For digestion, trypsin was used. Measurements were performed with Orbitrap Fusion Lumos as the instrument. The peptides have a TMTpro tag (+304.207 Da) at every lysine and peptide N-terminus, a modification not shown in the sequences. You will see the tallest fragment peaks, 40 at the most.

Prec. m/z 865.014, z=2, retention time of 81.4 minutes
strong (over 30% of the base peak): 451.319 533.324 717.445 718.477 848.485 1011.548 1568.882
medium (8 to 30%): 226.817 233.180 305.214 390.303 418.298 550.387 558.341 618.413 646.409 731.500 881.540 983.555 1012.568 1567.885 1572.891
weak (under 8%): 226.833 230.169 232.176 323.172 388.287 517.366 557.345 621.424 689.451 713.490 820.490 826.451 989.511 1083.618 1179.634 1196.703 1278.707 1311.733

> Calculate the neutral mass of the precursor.
(m/z − 1.00728) × 2 = 1728.013 Da.

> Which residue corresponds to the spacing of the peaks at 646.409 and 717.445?
The gap is 71.036, which matches alanine (A), residue mass 71.037.

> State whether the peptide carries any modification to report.
No modification to report.

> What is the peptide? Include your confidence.
IDLAMYPAVK (0.99)

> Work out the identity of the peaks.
{"y1+": 451.319, "y2+": 550.387, "y3+": 621.424, "y4+": 718.477, "y5+": 881.540, "y7+": 1083.618, "y8+": 1196.703, "y9+": 1311.733, "b1+": 418.298, "b2+": 533.324, "b3+": 646.409, "b4+": 717.445, "b5+": 848.485, "b6+": 1011.548, "b8+": 1179.634, "b9+": 1278.707, "a1+": 390.303, "a3+": 618.413, "a4+": 689.451, "a5+": 820.490, "a6+": 983.555, "cleaved tag": 305.214}

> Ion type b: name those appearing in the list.
b1, b2, b3, b4, b5, b6, b8 and b9.

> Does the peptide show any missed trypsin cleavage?
The peptide contains none.